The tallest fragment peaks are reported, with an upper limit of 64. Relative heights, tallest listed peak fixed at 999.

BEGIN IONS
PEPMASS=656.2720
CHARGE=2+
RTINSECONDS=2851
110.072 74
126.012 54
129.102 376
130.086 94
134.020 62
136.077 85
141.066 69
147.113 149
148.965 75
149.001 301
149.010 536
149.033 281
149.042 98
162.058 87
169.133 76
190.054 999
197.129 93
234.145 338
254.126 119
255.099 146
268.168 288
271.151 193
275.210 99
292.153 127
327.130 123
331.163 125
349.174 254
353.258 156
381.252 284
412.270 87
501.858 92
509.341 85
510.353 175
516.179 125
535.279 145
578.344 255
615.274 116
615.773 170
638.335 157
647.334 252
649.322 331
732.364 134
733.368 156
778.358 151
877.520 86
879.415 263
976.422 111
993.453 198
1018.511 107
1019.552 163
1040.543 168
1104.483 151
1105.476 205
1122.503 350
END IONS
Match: [Acetyl]-M[Oxidation]ENTENSVDSK (99%)
Elemental formula: C50H82N14O25S
Theoretical neutral mass: 1310.5296 Da
Matched intensity: 46%
Backbone bonds with an ion: 9 of 10
From protein: Caspase-3 (CASP3, P42574)
Protein positions: 1-11
Organism: Homo sapiens
Measured neutral mass: 1310.529 Da
Matched peaks: 129.10 y1-H2O, 130.09 y1-NH3, 147.11 y1, 162.06 a1, 190.05 b1, 234.15 y2, 255.10 b2-CH4SO, 331.16 y3-H2O, 349.17 y3, 516.18 b4-H2O, 535.28 y5, 649.32 y6, 778.36 y7, 879.42 y8, 976.42 y9-NH3, 993.45 y9, 1104.48 y10-H2O, 1105.48 y10-NH3, 1122.50 y10

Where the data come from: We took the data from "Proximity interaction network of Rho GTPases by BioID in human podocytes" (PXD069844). Sample: Homo sapiens. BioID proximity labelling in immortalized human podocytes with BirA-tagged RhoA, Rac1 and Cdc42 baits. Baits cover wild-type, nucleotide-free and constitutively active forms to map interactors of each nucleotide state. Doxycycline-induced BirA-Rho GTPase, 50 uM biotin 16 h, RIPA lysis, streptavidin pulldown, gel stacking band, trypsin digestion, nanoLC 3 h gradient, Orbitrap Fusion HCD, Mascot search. Sample details: material: immortalized podocytes, streptavidin pulldown; treatment: BioID bait Rac1; genotype: wild type. Enzyme: trypsin. Data acquired on Orbitrap Fusion.